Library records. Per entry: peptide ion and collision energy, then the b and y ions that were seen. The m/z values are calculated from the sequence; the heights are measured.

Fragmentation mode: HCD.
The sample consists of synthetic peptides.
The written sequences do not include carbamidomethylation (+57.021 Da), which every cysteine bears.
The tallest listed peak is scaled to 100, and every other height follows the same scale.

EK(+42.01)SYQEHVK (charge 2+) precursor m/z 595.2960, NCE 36
147.113[21%] [y1] / 246.181[20%] [y2] / 300.155[18%] [b2] / 383.240[40%] [y3] / 387.187[7%] [b3] / 402.206[1%] [y6(2+)] / 445.722[4%] [y7(2+)] / 512.283[27%] [y4]
530.775[6%] [y8(2+)] / 640.341[25%] [y5] / 803.405[36%] [y6] / 890.437[100%] [y7] / 944.411[3%] [b7] / 1060.542[2%] [y8]

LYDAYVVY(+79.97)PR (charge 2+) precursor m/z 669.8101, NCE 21
272.172[20%] [y2] / 277.155[41%] [b2] / 392.182[40%] [b3] / 438.704[1%] [y6(2+)] / 463.219[41%] [b4] / 515.201[48%] [y3] / 531.736[5%] [y8(2+)] / 613.268[8%] [y9(2+)]
614.270[86%] [y4] / 626.282[35%] [b5] / 713.338[100%] [y5] / 725.350[38%] [b6] / 824.419[16%] [b7] / 876.402[69%] [y6] / 947.439[25%] [y7] / 1062.466[79%] [y8]
1067.448[9%] [b8] / 1225.529[5%] [y9]

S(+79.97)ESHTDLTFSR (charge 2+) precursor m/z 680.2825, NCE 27
175.119[10%] [y1] / 262.151[9%] [y2] / 297.048[3%] [b2] / 409.219[14%] [y3] / 488.746[100%] [y8(2+)] / 510.267[24%] [y4] / 521.139[9%] [b4] / 532.262[54%] [y9(2+)]
596.783[15%] [y10(2+)] / 623.351[36%] [y5] / 737.214[9%] [b6] / 738.378[50%] [y6] / 839.426[90%] [y7] / 976.485[26%] [y8] / 1063.517[5%] [y9]

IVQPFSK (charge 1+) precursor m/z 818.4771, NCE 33
147.113[3%] [y1] / 213.160[8%] [b2] / 234.145[21%] [y2] / 341.218[14%] [b3] / 381.213[10%] [y3] / 438.271[2%] [b4] / 478.266[100%] [y4] / 585.340[1%] [b5]
606.325[6%] [y5] / 672.372[1%] [b6] / 705.393[3%] [y6]

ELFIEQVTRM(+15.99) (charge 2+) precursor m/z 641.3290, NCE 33
166.053[17%] [y1] / 243.134[78%] [b2] / 322.154[14%] [y2] / 325.668[1%] [y5(2+)] / 390.202[42%] [b3] / 423.202[32%] [y3] / 446.731[2%] [y7(2+)] / 503.286[5%] [b4]
520.266[4%] [y8(2+)] / 522.270[31%] [y4] / 632.329[8%] [b5] / 650.329[49%] [y5] / 760.388[2%] [b6] / 779.372[100%] [y6] / 892.456[48%] [y7] / 1039.524[30%] [y8]
1116.605[3%] [b9]

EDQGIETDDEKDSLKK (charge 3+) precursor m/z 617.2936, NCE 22
245.077[6%] [b2] / 373.135[4%] [b3] / 424.248[2%] [y7(2+)] / 539.275[4%] [y9(2+)] / 543.241[2%] [b5] / 589.799[24%] [y10(2+)] / 654.320[100%] [y11(2+)] / 710.862[14%] [y12(2+)]
739.373[59%] [y13(2+)] / 803.402[12%] [y14(2+)] / 860.915[2%] [y15(2+)]

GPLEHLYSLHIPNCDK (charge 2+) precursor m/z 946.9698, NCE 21
534.267[14%] [b5] / 633.266[100%] [y5] / 647.351[17%] [b6] / 746.350[10%] [y6] / 748.869[18%] [y12(2+)] / 810.414[15%] [b7] / 813.391[16%] [y13(2+)] / 873.917[28%] [b15(2+)]
883.409[21%] [y7] / 1010.531[11%] [b9] / 1083.525[13%] [y9] / 1147.589[15%] [b10] / 1246.589[14%] [y10] / 1260.674[70%] [b11] / 1359.673[12%] [y11] / 1496.731[10%] [y12]

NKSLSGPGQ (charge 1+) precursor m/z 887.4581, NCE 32
147.076[15%] [y1] / 204.098[9%] [y2] / 243.145[23%] [b2] / 301.151[100%] [y3] / 330.177[36%] [b3] / 358.172[63%] [y4] / 443.261[31%] [b4] / 445.204[66%] [y5]
530.293[34%] [b5] / 558.288[23%] [y6] / 587.315[37%] [b6] / 645.320[25%] [y7] / 741.389[18%] [b8] / 773.415[20%] [y8]

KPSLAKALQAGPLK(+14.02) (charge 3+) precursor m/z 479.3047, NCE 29
157.097[1%] [b3(2+)] / 161.128[8%] [y1] / 226.155[5%] [b2] / 348.724[2%] [b7(2+)] / 371.265[3%] [y3] / 405.266[3%] [b8(2+)] / 426.271[1%] [b4] / 428.287[13%] [y4]
469.295[1%] [b9(2+)] / 470.303[2%] [y9(2+)] / 497.308[8%] [b5] / 499.324[23%] [y5] / 505.821[6%] [y10(2+)] / 562.364[8%] [y11(2+)] / 605.880[29%] [y12(2+)] / 625.403[4%] [b6]
627.382[16%] [y6] / 654.406[100%] [y13(2+)] / 696.440[4%] [b7] / 740.466[12%] [y7] / 809.524[2%] [b8] / 811.504[19%] [y8] / 939.599[9%] [y9] / 1010.636[7%] [y10]

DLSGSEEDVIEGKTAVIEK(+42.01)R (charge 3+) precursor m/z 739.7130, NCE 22
229.118[27%] [b2] / 316.150[9%] [b3] / 345.224[1%] [y2] / 460.204[2%] [b5] / 474.267[1%] [y3] / 522.314[5%] [y9(2+)] / 586.835[4%] [y10(2+)] / 587.351[6%] [y4]
643.377[5%] [y11(2+)] / 686.420[5%] [y5] / 692.912[1%] [y12(2+)] / 750.425[7%] [y13(2+)] / 814.946[11%] [y14(2+)] / 879.468[13%] [y15(2+)] / 922.984[15%] [y16(2+)] / 951.494[39%] [y17(2+)]
995.010[100%] [y18(2+)] / 1172.663[1%] [y10]

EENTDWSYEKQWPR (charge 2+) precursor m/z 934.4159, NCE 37
175.119[18%] [y1] / 259.092[21%] [b2] / 272.172[56%] [y2] / 373.135[11%] [b3] / 458.251[33%] [y3] / 474.183[3%] [b4] / 547.275[3%] [y8(2+)] / 586.310[32%] [y4]
589.210[3%] [b5] / 640.315[12%] [y9(2+)] / 697.828[4%] [y10(2+)] / 714.405[46%] [y5] / 748.352[4%] [y11(2+)] / 805.373[3%] [y12(2+)] / 843.447[38%] [y6] / 1006.510[50%] [y7]
1093.542[100%] [y8] / 1279.622[64%] [y9] / 1394.649[25%] [y10] / 1495.696[3%] [y11]

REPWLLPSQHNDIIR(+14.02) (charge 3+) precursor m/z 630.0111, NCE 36
189.135[25%] [y1] / 285.145[9%] [b4(2+)] / 286.151[13%] [b2] / 302.219[5%] [y2] / 341.687[3%] [b5(2+)] / 383.204[3%] [b3] / 391.219[27%] [y6(2+)] / 398.229[4%] [b6(2+)]
415.303[25%] [y3] / 498.765[12%] [y8(2+)] / 530.330[17%] [y4] / 547.291[30%] [y9(2+)] / 569.283[59%] [b4] / 603.833[1%] [y10(2+)] / 644.373[53%] [y5] / 682.367[100%] [b5]
737.365[8%] [b12(2+)] / 781.432[45%] [y6] / 793.907[2%] [b13(2+)] / 795.451[74%] [b6] / 909.490[8%] [y7] / 979.536[13%] [b8] / 996.522[26%] [y8] / 1093.575[63%] [y9]
1107.595[18%] [b9] / 1206.659[4%] [y10]